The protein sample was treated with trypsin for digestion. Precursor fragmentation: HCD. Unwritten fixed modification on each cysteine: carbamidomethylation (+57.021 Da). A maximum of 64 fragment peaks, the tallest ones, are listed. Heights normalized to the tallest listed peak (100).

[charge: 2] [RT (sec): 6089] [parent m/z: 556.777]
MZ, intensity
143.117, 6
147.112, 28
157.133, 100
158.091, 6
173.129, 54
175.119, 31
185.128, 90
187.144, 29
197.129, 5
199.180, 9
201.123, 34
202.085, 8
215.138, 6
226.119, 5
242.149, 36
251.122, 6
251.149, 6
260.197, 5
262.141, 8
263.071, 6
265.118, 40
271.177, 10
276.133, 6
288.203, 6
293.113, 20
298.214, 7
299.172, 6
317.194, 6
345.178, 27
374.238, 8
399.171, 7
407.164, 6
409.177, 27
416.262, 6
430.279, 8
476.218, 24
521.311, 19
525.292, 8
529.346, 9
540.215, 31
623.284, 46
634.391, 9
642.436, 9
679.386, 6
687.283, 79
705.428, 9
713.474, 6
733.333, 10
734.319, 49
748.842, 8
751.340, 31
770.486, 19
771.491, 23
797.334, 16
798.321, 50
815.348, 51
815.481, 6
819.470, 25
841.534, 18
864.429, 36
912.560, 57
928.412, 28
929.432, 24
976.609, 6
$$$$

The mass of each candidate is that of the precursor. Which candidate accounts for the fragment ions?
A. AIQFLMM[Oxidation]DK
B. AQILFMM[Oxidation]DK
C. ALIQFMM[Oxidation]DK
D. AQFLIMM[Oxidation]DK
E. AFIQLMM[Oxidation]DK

The answer is C. Number of matched b and y ions: 6 for A, 5 for B, 9 for C, 4 for D and 4 for E.

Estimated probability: 95%
Explained peaks: {"147.112": "y1", "157.133": "a2", "185.128": "b2", "262.141": "y2", "298.214": "b3", "345.178": "y3-CH4SO", "399.171": "y6-H2O++", "409.177": "y3", "476.218": "y4-CH4SO", "540.215": "y4", "623.284": "y5-CH4SO", "687.283": "y5", "751.340": "y6-CH4SO", "797.334": "y6-H2O", "798.321": "y6-NH3", "815.348": "y6", "864.429": "y7-CH4SO", "928.412": "y7"}